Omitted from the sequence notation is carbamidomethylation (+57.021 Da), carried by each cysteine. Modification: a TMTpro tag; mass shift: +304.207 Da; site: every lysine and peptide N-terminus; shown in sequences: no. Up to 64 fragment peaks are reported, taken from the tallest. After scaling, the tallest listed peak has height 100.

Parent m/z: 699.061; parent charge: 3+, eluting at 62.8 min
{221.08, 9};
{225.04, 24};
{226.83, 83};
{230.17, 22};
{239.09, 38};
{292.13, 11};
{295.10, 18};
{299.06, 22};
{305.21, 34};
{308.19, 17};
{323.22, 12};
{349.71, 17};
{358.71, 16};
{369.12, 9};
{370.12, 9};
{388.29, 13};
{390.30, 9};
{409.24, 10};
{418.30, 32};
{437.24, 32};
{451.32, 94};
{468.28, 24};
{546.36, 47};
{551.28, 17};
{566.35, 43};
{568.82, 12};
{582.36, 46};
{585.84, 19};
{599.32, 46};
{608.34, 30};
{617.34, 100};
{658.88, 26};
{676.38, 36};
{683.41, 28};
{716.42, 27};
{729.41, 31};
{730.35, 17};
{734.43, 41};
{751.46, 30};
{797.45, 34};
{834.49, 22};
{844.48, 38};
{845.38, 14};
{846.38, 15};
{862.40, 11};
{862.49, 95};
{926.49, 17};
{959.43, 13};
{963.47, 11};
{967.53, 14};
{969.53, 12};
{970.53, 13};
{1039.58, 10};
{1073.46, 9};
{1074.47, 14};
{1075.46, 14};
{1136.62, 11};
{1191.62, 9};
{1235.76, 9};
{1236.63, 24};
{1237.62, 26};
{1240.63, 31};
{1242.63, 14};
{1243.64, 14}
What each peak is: 305.21 (whole tag); 308.19 (PPL internal); 390.30 (a1); 418.30 (b1); 437.24 (PPLE internal); 451.32 (y1); 546.36 (b2); 551.28 (PPLEN internal); 568.82 (y7^2); 582.36 (y2); 608.34 (y8-18^2); 617.34 (y8^2); 683.41 (y3); 716.42 (b4-18); 734.43 (b4); 797.45 (y4); 834.49 (a5); 844.48 (b5-18); 862.49 (b5); 926.49 (y5); 1039.58 (y6); 1136.62 (y7)
Candidate peptides:
  LQTSQPPLENTMK (confidence 99%)
Modifications: only the fixed ones
Formula: C79[13C]14H157N19[15N]4O28S
Theoretical neutral mass: 2094.1640 Da
Intensity explained: 48%
Cleavages seen: 11 of 12
From protein: Adenine deaminase (ade, Q6MJY0)
Location: 376-388
Species: Bdellovibrio bacteriovorus
Measured neutral mass: 2094.161 Da

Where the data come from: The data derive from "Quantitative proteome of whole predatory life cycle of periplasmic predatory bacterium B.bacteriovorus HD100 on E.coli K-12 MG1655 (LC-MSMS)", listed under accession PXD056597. The sample originates from Bdellovibrio bacteriovorus HD100. The sample: strain: HD100 and K-12 MG1655; material: cell pellet; genotype: wild type; medium: Ca/HEPES buffer. Protease for the digest: trypsin. The data come from Orbitrap Fusion Lumos.